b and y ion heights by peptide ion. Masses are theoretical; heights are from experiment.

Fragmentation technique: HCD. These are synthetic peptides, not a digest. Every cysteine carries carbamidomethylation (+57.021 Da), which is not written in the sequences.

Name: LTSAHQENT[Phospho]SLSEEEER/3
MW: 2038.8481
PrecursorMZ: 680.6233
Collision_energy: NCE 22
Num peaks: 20
175.119 3 y1
215.139 11 b2
304.162 5 y2
389.664 6 y6(2+)
433.204 4 y3
441.209 6 b8(2+)
446.206 7 y7(2+)
562.247 14 y4
575.232 4 b10(2+)
631.774 20 b11(2+)
675.290 21 b12(2+)
691.289 24 y5
778.321 100 y6
804.333 4 b14(2+)
881.411 9 b8
891.405 16 y7
913.365 32 y15(2+)
963.889 14 y16(2+)
978.437 8 y8
1149.457 6 b10

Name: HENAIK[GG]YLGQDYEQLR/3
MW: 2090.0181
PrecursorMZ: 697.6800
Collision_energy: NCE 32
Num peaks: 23
175.119 10 y1
267.109 17 b2
288.203 3 y2
381.152 7 b3
404.209 4 b6(2+)
416.262 9 y3
452.189 28 b4
485.741 3 b7(2+)
542.283 2 b8(2+)
545.304 10 y4
561.283 1 y9(2+)
565.273 51 b5
692.336 1 b11(2+)
708.367 30 y5
763.884 3 y11(2+)
807.411 17 b6
823.394 36 y6
951.453 18 y7
970.474 10 b7
1008.474 100 y8
1121.559 31 y9
1140.580 2 b9
1284.622 18 y10

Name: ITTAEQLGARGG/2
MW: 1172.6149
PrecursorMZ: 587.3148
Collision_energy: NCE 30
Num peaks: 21
215.139 54 b2
289.162 13 y3
316.187 5 b3
329.685 3 y7(2+)
360.199 14 y4
387.224 6 b4
394.206 4 y8(2+)
417.220 99 y5
429.725 3 y9(2+)
480.249 16 y10(2+)
516.266 5 b5
521.288 2 b10(2+)
530.305 57 y6
530.773 8 y11(2+)
644.325 7 b6
658.363 63 y7
757.409 3 b7
787.406 64 y8
858.443 50 y9
959.490 100 y10
1060.538 31 y11

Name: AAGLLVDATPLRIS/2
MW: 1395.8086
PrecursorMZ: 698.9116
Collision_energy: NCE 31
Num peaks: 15
143.081 7 b2
200.103 38 b3
313.187 51 b4
375.235 4 y3
426.271 27 b5
525.340 7 b6
585.372 45 y5
640.366 2 b7
686.420 23 y6
757.457 44 y7
872.484 100 y8
971.552 96 y9
1084.636 57 y10
1178.689 1 b12
1254.742 5 y12

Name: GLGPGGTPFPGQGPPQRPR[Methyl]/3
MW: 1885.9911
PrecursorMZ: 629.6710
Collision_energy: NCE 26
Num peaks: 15
171.113 4 b2
228.134 3 b3
382.208 2 b5
411.241 1 y7(2+)
439.230 2 b6
540.278 3 b7
552.307 7 y10(2+)
625.841 2 y11(2+)
674.368 100 y12(2+)
724.891 13 y13(2+)
753.402 13 y14(2+)
781.913 19 y15(2+)
830.439 13 y16(2+)
849.939 2 b18(2+)
858.950 18 y17(2+)